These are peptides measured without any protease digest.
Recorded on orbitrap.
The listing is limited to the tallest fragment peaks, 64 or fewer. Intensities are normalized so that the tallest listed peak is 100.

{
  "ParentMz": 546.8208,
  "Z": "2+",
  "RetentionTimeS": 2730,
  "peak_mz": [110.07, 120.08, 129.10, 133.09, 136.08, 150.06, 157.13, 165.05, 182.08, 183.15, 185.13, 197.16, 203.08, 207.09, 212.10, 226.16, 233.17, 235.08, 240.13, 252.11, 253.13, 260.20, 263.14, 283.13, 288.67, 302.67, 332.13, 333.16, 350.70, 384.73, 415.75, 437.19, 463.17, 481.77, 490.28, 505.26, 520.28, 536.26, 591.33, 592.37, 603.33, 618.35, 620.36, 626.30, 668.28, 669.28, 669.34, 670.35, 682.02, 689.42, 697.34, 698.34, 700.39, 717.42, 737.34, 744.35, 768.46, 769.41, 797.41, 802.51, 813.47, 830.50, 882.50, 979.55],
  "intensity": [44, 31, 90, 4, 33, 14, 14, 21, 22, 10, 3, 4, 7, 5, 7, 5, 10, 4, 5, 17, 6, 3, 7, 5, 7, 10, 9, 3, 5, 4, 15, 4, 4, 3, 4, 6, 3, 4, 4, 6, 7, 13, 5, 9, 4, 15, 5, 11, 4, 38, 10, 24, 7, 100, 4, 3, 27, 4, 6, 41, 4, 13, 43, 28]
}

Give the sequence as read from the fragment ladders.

The precursor has m/z 546.8208 and charge 2+, which gives a neutral mass of 1091.627 Da.

The y series is read from the C-terminus and starts from water plus a proton (19.018):
y1 150.06: +131.04 = M
y2 263.14: +113.08 = L/I
y 768.46: +505.32 = a gap, left open
y 882.50: +114.04 = N
y 979.55: +97.05 = P
Mass difference, last y ion to MH+: 113.08 = L/I

b ions in order from the N-terminus, measured from a proton (1.007):
b 618.35: +617.34 = a gap, left open
b 717.42: +99.07 = V
b 830.50: +113.08 = L/I
Mass difference, last b ion to MH+ minus H2O: 244.12 = a gap that could be F + P, or L/I + M

Joining the ladders at b 618.35 and y 768.46: 293.17 = a gap that could be H + R

Together the steps give LPN<gap 293.17>VLLM, with each open stretch written as its mass. L stands for leucine or isoleucine, which have the same mass.

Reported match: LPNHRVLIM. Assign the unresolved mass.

293.17 = HR (calculated 293.160)
Total: 1091.627 Da calculated, 1091.627 Da from the precursor.

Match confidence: very strong, 99%
Assignments: immonium H = 110.07, y1 = 150.06, a2 = 183.15, y2 = 263.14, b6-NH3^2+ = 350.70, y6^2+ = 384.73, b7^2+ = 415.75, y8-NH3^2+ = 481.77, y8^2+ = 490.28, int. PNHR = 505.26, b5 = 618.35, a6 = 689.42, b6-NH3 = 700.39, b6 = 717.42, y6 = 768.46, a7 = 802.51, b7-NH3 = 813.47, b7 = 830.50, y7 = 882.50, y8 = 979.55